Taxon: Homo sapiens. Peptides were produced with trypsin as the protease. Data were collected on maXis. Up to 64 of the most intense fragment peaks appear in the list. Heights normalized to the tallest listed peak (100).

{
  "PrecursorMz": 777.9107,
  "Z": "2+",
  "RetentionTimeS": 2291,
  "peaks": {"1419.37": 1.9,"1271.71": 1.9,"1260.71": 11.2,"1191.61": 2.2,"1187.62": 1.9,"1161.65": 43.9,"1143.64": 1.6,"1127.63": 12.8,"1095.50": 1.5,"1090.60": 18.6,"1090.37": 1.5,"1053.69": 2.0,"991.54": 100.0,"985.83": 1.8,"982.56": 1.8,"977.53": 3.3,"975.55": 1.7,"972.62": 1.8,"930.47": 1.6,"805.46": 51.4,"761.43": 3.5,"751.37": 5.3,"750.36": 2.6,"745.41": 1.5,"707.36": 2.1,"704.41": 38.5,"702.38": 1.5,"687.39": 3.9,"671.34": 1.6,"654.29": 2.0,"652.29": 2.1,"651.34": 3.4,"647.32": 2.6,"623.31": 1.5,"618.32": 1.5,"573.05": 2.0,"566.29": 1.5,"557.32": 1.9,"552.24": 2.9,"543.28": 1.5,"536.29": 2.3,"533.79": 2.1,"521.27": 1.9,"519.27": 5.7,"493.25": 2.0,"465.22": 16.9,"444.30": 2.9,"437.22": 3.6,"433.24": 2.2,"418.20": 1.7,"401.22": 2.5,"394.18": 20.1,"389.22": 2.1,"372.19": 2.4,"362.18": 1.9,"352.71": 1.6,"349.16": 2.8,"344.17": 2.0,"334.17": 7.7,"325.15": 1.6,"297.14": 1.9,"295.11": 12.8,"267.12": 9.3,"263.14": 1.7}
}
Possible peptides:
- MYVAVWTPYGVLR (prob. 0.99)
Modifications: none; Precursor error: +0.3 ppm; Backbone bonds with an ion: 7 of 12; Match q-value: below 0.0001; Protein: Coagulation factor XIII A chain (F13A1, P00488); Location: 160-172; Species: Homo sapiens; Neutral mass: 1553.807 Da
Peak identities: 444.30: y4+, 704.41: y6+, 805.46: y7+, 991.54: y8+, 1090.60: y9+, 1161.65: y10+, 1260.71: y11+, 295.11: b2+, 394.18: b3+, 465.22: b4+, 750.36: b6+, 687.39: y6-NH3+, 1143.64: y10-H2O+, 267.12: a2+, 437.22: a4+, 263.14: internal YV, 334.17: internal YVA, 433.24: internal YVAV